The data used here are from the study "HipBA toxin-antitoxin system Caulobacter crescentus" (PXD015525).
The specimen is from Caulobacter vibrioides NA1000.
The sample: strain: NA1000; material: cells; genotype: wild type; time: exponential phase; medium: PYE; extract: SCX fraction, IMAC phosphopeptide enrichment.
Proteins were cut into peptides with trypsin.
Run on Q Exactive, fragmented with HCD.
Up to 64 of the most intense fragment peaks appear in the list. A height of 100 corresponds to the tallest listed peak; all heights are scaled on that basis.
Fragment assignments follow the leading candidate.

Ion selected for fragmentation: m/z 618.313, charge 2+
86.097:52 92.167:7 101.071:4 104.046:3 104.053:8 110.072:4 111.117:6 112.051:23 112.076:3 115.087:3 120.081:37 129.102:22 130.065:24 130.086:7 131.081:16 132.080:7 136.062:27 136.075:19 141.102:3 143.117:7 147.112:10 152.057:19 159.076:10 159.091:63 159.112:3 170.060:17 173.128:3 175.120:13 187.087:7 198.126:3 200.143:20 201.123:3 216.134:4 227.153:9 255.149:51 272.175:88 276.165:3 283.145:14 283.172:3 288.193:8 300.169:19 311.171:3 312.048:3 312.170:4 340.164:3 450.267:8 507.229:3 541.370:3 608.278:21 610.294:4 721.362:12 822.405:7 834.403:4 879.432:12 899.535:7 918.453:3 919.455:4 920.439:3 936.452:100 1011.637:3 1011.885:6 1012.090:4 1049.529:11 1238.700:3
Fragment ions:
86.097,L/I immonium
131.081,internal-GT-CO
159.076,internal-GT
159.091,W immonium
175.120,y1
272.175,a2
300.169,b2
507.229,y3
608.278,y4
721.362,y5
822.405,y6
879.432,y7
918.453,y8-H2O
936.452,y8
1049.529,y9
Sequence: WLGGTLTNW[Dioxidation]R (fairly high, 90%)
Formula: C56H82N16O16; Intensity explained: 49%; Cleavages seen: 8 of 9; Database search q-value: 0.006; Source protein: Small ribosomal subunit protein uS2 (rpsB, B8GWS3); Neutral mass: 1234.611 Da; Residues whose order the peaks leave open: N8-W9